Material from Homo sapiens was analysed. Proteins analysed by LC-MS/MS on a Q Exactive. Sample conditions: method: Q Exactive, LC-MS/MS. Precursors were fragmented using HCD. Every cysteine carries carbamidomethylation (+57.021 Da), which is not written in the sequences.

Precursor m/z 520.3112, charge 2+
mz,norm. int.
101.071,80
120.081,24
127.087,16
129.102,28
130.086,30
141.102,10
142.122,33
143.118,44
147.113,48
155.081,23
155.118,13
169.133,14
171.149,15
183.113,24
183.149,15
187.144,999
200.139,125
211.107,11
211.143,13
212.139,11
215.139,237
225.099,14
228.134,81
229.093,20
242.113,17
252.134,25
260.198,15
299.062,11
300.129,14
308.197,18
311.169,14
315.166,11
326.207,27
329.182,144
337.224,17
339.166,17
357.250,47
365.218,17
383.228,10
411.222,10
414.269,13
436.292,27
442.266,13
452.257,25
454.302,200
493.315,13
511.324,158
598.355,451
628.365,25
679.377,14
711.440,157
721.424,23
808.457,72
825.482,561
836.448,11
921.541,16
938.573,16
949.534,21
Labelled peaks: y1 +K at 147.113, y2 +L at 260.198, y3 +P at 357.250, y4 +P at 454.302, y5 +G at 511.324, y6 +S at 598.355, y7 +I at 711.440, y8 +N at 825.482, y9 +L at 938.573, b2 +TL at 215.139, b3 +N at 329.182, b4 +I at 442.266, y1-18 at 129.102, y1-17 at 130.086, y4-18 at 436.292, y8-17 at 808.457, y9-17 at 921.541, b3-18 at 311.169, a2 at 187.144, a4 at 414.269, internal-GP-28 at 127.087, internal-GP at 155.081, internal-PL-28 at 183.149, internal-LN-28 at 200.139, internal-PL at 211.143, internal-LN at 228.134, internal-SGP at 242.113, internal-GPP at 252.134, internal-PPL at 308.197, internal-NIS at 315.166, internal-SGPP at 339.166, internal-GPPL at 365.218
Proposed peptide: TLNISGPPLK
ID confidence: very high, 99%
Mods: none; Elemental formula: C47H82N12O14; Backbone bonds with an ion: 9 of 9; Protein's organism: Homo sapiens; Order not shown by the fragments: none